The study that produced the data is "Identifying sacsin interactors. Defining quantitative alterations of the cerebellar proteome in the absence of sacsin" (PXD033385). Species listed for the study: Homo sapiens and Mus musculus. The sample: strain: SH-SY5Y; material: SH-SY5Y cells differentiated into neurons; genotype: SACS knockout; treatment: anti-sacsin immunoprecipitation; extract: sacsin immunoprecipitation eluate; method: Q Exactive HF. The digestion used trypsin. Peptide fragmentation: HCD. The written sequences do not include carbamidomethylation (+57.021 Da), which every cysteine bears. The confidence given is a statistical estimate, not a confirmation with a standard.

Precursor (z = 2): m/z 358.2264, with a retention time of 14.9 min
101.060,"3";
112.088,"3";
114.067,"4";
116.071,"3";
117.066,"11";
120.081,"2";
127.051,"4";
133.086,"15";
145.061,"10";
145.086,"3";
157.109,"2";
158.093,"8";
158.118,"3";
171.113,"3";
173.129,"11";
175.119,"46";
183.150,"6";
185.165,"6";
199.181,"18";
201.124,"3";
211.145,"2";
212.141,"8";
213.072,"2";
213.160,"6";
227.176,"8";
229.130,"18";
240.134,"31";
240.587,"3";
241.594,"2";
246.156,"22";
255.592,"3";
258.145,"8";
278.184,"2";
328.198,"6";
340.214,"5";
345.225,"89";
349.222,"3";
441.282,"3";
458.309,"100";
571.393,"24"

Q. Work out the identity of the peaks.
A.
- 458.309: y4
- 345.225: y3
- 175.119: y1
- 240.134: b3-18
- 571.393: y5
- 246.156: y2
- 229.130: y2-17
- 199.181: internal-LL-28
- 117.066: a2
- 173.129: internal-SL-28
- 145.061: b2
- 258.145: b3
- 227.176: internal-LL
- 158.093: y1-17
- 185.165: internal-LV-28
- 213.160: internal-LV
- 328.198: y3-17
- 127.051: b2-18
- 201.124: internal-SL
- 441.282: y4-17
- 349.222: parent-18^2
- 171.113: internal-VA
- 112.088: imm R-17
- 157.109: y1-18

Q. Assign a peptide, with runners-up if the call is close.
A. GSLLVAR
Confidence in the match: firm, 98%
Alternatives: none

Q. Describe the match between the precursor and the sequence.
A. Referenced to the computed m/z of 358.2267, the error is -0.8 ppm.

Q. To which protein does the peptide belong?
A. V-type proton ATPase subunit S1 (ATP6AP1, Q15904, Homo sapiens), residues 381 to 387.

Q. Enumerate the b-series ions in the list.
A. b2 and b3.